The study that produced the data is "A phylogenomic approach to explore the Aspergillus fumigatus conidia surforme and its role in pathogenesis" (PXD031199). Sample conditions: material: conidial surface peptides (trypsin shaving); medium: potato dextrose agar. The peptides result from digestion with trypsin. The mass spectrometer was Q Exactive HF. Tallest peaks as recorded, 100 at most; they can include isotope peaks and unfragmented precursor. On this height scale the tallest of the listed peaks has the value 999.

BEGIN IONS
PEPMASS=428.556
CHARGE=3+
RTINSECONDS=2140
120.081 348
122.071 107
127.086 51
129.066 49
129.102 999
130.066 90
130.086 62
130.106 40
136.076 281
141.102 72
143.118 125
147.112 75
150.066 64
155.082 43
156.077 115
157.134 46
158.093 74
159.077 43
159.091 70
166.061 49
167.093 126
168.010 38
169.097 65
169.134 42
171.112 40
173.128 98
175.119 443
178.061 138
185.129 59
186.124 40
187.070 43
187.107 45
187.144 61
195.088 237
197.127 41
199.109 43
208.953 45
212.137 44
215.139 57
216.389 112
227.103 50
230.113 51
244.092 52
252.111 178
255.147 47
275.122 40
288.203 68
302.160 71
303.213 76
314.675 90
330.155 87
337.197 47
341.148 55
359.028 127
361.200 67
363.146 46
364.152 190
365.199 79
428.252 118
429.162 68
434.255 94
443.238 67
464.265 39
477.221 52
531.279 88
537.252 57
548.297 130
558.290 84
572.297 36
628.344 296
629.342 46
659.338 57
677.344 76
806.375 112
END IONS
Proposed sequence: GHGLIEENMKR
How sure: secure
Other candidates: none found
Mods: none
Molecular formula: C53H90N18O17S
Calculated mass: 1282.6452 Da
Cleavages seen: 9 of 10
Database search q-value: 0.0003
Precursor neutral mass: 1282.646 Da
Annotation:
158.093	y1-17
167.093	a2
175.119	y1
195.088	b2
252.111	b3
303.213	y2
337.197	a4
365.199	b4
434.255	y3
531.279	y4-17
548.297	y4
659.338	y5-18
677.344	y5
806.375	y6